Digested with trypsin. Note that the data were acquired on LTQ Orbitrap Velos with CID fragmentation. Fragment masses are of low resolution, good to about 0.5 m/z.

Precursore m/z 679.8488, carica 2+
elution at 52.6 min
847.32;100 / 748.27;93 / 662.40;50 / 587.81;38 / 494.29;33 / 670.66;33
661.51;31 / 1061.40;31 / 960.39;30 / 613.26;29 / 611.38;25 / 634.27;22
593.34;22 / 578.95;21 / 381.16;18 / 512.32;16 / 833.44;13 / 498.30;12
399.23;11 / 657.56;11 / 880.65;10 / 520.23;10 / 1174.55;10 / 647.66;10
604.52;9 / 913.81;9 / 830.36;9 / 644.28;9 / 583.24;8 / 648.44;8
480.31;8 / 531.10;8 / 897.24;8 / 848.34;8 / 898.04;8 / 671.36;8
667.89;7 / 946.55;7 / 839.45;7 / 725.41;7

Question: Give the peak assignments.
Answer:
* 520.23 = y(4)
* 634.27 = y(5)
* 748.27 = y(6)
* 847.32 = y(7)
* 960.39 = y(8)
* 1061.40 = y(9)
* 1174.55 = y(10)
* 587.81 = y(10)++
* 644.28 = y(11)++
* 399.23 = b(4)
* 512.32 = b(5)
* 611.38 = b(6)
* 725.41 = b(7)
* 839.45 = b(8)
* 613.26 = b(11)++
* 830.36 = y(7)-NH3
* 578.95 = y(10)-H2O++
* 381.16 = b(4)-H2O
* 494.29 = b(5)-H2O
* 593.34 = b(6)-H2O
* 670.66 = p-H2O++
* 848.34 = y(7) isotope

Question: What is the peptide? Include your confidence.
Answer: AILTLVNNDDRD (0.99)

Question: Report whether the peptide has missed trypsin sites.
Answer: 1: after R11.

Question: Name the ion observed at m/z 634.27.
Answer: m/z 634.27 is labelled y(5), which refers to the last 5 residues (NDDRD), charge 1+.

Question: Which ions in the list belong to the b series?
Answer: b4, b5, b6, b7, b8 and b11.